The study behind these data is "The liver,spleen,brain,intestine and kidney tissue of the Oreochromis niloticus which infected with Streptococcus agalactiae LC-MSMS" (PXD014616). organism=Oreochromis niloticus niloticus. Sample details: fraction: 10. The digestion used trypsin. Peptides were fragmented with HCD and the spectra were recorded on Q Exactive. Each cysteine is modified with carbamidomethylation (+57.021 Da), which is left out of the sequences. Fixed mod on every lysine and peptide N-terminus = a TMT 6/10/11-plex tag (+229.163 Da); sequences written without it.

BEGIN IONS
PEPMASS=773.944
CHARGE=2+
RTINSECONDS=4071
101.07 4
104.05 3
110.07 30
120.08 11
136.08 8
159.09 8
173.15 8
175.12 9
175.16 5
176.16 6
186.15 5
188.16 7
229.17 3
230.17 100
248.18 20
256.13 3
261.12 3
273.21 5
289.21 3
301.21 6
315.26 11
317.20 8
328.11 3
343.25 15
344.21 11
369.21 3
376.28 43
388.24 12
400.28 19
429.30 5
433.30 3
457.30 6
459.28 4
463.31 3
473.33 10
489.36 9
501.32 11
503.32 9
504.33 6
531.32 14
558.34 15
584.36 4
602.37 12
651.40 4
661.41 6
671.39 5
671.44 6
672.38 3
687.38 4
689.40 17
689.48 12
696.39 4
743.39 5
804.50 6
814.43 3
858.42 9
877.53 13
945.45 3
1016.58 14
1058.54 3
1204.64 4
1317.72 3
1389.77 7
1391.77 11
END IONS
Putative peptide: LGMPDDSILK
How sure: 99%
Not ruled out: none in contention
PTMs: only the fixed ones; Formula: C63[13C]8H121N13[15N]2O20S; Calculated mass: 1545.8842 Da; Matched intensity: 45%; Backbone bonds with an ion: 8 of 9; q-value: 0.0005; Source protein: Annexin (ANXA1, A0A669D2R2); Species: Oreochromis niloticus; Peptide ends: one end was not made by the enzyme; Order taken from the database: P4-D5
Peaks accounted for:
| m/z | ion |
|---|---|
| 376.28 | y1 +K |
| 489.36 | y2 +L |
| 689.48 | y4 +SI |
| 804.50 | y5 +D |
| 1016.58 | y7 +PD |
| 1204.64 | y9 +GM |
| 343.25 | b1 +L |
| 400.28 | b2 +G |
| 531.32 | b3 +M |
| 743.39 | b5 +PD |
| 858.42 | b6 +D |
| 945.45 | b7 +S |
| 1058.54 | b8 +I |
| 315.26 | a1 |
| 503.32 | a3 |
| 328.11 | internal PDD |
| 104.05 | immonium M |
| 230.17 | whole tag |